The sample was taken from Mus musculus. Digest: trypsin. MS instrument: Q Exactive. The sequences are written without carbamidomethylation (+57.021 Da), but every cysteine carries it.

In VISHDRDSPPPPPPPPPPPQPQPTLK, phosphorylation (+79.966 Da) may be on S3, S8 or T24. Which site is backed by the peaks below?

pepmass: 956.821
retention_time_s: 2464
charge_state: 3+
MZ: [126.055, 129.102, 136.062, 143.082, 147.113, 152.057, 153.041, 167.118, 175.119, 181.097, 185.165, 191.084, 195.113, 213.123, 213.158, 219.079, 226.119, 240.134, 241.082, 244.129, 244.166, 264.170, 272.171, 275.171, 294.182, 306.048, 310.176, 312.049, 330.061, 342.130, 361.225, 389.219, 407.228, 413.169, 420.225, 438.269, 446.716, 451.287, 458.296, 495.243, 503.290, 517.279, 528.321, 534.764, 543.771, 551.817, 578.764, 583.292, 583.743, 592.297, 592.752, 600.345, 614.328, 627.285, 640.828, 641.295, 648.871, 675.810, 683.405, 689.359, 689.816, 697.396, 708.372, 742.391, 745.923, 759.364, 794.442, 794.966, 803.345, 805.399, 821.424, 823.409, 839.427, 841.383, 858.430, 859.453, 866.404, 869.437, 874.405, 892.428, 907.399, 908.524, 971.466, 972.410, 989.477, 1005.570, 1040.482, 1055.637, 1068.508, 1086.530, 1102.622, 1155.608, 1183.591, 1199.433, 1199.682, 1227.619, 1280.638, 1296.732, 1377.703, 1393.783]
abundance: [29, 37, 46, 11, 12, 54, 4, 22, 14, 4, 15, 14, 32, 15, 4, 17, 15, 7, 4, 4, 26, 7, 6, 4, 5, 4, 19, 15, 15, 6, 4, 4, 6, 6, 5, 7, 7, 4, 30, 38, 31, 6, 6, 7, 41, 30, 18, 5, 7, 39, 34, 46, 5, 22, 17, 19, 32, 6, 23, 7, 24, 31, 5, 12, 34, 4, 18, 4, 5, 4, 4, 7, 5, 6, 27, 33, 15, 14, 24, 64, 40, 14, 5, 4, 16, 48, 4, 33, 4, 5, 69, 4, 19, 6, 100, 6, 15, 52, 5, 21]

b6 at 708.372 and b7 at 823.409: consistent with S8, not with S3. Ion(s) y10 at 1102.622, y11 at 1199.682 and y12 at 1296.732: match for S8, no match for T24. The location is S8: VISHDRDS(ph)PPPPPPPPPPPQPQPTLK.

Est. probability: 98%
Peak annotations:
129.102	y1-H2O
147.113	y1
167.118	int PP-CO
185.165	a2
195.113	int PP
213.158	b2
226.119	int PQ
389.219	int PPPP
420.225	int PPPQ
446.716	b8-H3PO4++
458.296	y4
495.243	b9-H3PO4++
503.290	y9++
517.279	int PPPPQ
543.771	b10-H3PO4++
551.817	y10++
583.743	b10-H2O++
592.297	b11-H3PO4++
592.752	b10++
600.345	y11++
614.328	int PPPPPQ
640.828	b12-H3PO4++
641.295	b11++
648.871	y12++
683.405	y6
689.359	b13-H3PO4++
689.816	b12++
697.396	y13++
708.372	b6
745.923	y14++
794.442	y15++
805.399	b7-H2O
823.409	b7
892.428	b8-H3PO4
908.524	y8
972.410	b8-H2O
989.477	b9-H3PO4
1005.570	y9
1086.530	b10-H3PO4
1102.622	y10
1183.591	b11-H3PO4
1199.682	y11
1280.638	b12-H3PO4
1296.732	y12
1377.703	b13-H3PO4
1393.783	y13